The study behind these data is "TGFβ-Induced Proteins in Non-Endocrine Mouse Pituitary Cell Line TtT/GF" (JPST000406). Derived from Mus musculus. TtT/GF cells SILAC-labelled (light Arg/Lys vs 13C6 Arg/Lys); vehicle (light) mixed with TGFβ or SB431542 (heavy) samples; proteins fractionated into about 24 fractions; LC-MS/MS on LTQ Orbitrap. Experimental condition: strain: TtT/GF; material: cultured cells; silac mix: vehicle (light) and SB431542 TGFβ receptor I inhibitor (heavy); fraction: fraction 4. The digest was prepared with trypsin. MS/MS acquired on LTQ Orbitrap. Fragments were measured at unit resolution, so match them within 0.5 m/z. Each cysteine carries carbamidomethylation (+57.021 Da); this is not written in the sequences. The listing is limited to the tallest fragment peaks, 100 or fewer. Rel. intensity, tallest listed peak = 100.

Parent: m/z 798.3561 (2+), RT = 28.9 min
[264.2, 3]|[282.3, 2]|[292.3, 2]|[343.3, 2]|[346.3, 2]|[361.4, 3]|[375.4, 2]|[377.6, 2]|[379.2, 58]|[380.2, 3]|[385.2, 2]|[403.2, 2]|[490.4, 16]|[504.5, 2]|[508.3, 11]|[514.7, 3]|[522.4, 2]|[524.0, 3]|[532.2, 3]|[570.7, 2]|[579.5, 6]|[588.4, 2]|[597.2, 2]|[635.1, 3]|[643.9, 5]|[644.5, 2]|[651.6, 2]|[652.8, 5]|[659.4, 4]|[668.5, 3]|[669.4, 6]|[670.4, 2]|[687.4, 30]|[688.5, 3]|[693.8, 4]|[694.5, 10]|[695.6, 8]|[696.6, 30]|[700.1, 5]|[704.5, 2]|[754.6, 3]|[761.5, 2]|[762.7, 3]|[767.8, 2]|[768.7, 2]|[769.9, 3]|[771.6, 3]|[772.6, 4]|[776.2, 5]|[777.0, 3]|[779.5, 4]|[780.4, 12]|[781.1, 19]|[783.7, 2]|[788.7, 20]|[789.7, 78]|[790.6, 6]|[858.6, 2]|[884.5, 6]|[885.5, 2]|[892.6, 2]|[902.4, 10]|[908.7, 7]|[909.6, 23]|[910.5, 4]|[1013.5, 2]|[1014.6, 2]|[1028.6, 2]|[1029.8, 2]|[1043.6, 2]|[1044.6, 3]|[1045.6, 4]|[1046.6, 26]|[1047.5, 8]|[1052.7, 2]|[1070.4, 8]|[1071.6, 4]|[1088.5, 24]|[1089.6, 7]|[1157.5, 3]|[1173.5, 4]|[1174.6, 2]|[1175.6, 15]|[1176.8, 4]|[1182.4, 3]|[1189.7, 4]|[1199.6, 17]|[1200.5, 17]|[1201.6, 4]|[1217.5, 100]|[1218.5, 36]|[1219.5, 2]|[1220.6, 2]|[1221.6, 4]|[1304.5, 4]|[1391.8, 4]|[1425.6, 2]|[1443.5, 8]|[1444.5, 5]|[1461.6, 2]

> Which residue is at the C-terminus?
Lysine (K).

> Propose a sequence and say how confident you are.
GFSEEHNTWEPEK[+6.0201] (confidence 99%)

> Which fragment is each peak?
mz,ion
361.4,y3-H2O
379.2,y3
380.2,y3 M+1
403.2,b4-H2O
490.4,y4-H2O
508.3,y4
522.4,a5
532.2,b5-H2O
687.4,b6 or y11-H2O^2+
694.5,y5
696.6,y11^2+
769.9,y12^2+
789.7,p-H2O^2+
884.5,b8-H2O
902.4,b8
909.6,y7
910.5,y7 M+1
1028.6,y8-H2O
1046.6,y8
1047.5,y8 M+1
1070.4,b9-H2O
1088.5,b9
1089.6,b9 M+1
1157.5,y9-H2O
1175.6,y9
1176.8,y9 M+1
1199.6,b10-H2O
1217.5,b10
1218.5,b10 M+1
1391.8,y11
1425.6,b12-H2O

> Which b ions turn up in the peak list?
b8, b9 and b10.

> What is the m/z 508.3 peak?
The ion at m/z 508.3 is y4, corresponding to the last 4 residues (EPEK), charge 1+.

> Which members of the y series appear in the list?
y3, y4, y5, y7, y8, y9, y11 and y12.